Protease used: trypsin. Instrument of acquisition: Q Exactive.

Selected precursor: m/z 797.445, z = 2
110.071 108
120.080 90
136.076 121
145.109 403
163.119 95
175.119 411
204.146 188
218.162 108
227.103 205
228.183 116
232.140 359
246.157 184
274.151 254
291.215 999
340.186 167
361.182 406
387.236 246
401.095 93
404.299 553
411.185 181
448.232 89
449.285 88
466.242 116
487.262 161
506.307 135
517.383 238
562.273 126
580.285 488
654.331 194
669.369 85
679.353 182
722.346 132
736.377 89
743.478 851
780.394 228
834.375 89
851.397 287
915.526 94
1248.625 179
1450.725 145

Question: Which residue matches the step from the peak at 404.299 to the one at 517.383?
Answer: The residue matching the gap of 113.084 is leucine or isoleucine (L/I), residue mass 113.084.

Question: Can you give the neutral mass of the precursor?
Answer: The value is 1592.875 Da, the product of (m/z − 1.00728) and 2.

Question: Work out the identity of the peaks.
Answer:
- 291.215: y1 +K[iTRAQ4plex]
- 404.299: y2 +I
- 517.383: y3 +I
- 743.478: y5 +PE
- 915.526: y7 +GD
- 232.140: b1 +[iTRAQ4plex]-S
- 466.242: b3 +FS
- 580.285: b4 +N
- 679.353: b5 +V
- 736.377: b6 +G
- 851.397: b7 +D
- 448.232: b3-H2O
- 562.273: b4-H2O
- 834.375: b7-NH3
- 204.146: a1
- 227.103: internal-PE
- 340.186: internal-PEI
- 120.080: F immonium
- 145.109: intact tag

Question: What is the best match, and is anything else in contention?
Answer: [iTRAQ4plex]-SFSNVGDPEIIK[iTRAQ4plex]
Confidence: very likely, 90%